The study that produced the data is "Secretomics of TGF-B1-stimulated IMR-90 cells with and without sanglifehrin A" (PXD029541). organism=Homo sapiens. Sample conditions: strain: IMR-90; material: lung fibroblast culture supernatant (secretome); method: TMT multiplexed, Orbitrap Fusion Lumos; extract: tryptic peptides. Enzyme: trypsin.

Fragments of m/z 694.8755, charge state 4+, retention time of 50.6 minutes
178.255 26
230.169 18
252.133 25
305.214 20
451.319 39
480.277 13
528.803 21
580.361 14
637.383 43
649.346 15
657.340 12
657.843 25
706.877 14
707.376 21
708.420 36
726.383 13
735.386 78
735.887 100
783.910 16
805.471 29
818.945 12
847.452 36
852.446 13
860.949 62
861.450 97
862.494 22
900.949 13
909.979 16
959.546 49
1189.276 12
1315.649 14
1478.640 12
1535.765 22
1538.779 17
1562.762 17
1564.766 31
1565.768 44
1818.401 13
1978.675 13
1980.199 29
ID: (tmtpro)-GETGPAGRPGEVGPPGPPGPAGEK(tmtpro) (prob. 99%)
Modified residues: a TMTpro tag on the N-terminus and a TMTpro tag on K24
Elemental formula: C109[13C]14H196N30[15N]4O38
Calculated mass: 2775.4801 Da
Precursor error: -2.6 ppm
Backbone bonds with an ion: 13 of 23
Source protein: Collagen alpha-1(I) chain (COL1A1, P02452)
Residues: 911-934
Taxon: Homo sapiens
Residues the ladder does not order: G1-G4, P5-E11, P15-G16
Peak labels:
y1 451.319
y2 580.361
y3 637.383
y4 708.420
y5 805.471
y6 862.494
y7 959.546
y7++ 480.277
y8++ 528.803
b4 649.346
b11++ 657.340
b12++ 706.877
b13++ 735.386
b14++ 783.910
b16++ 860.949
b13-H2O++ 726.383
int(GPP) 252.133
cleaved tag 305.214
b12++ isotope 707.376
b13++ isotope 735.887
b16++ isotope 861.450